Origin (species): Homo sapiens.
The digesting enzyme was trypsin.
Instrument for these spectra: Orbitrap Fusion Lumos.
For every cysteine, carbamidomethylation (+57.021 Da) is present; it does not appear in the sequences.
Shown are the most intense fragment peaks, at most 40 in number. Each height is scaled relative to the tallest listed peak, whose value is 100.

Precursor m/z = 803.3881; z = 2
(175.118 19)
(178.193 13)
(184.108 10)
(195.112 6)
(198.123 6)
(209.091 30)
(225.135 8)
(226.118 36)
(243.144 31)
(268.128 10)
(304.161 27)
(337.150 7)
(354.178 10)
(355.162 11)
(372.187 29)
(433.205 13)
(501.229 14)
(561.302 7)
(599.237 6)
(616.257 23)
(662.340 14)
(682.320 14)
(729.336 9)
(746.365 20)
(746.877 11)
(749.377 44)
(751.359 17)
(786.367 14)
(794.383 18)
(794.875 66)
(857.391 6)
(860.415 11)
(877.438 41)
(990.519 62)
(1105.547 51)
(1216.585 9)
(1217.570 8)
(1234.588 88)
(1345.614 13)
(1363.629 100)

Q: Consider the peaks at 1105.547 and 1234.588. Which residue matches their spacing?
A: The step is 129.041; glutamate (E) has residue mass 129.043 and matches it.

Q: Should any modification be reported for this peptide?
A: No.

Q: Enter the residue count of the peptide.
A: It contains 13 residues.

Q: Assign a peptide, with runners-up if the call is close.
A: NKEEDLQSTKEER, 99%

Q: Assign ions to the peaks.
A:
y1 175.12
b2-H2O 225.14
b2-NH3 226.12
b2 243.14
y2 304.16
b3-H2O 354.18
b3-NH3 355.16
b3 372.19
y3 433.21
b4 501.23
y4 561.30
b5 616.26
y5 662.34
y11++ 682.32
b6 729.34
y12++ 746.37
y6 749.38
p-H2O++ 794.38
p-NH3++ 794.88
b7 857.39
y7-NH3 860.42
y7 877.44
y8 990.52
y9 1105.55
y10-H2O 1216.59
y10-NH3 1217.57
y10 1234.59
y11-H2O 1345.61
y11 1363.63

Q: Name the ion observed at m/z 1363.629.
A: The peak at m/z 1363.629 is the ion y11, which here means the last 11 residues (EEDLQSTKEER), charge 1+.

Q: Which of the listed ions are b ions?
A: b2, b3, b4, b5, b6 and b7.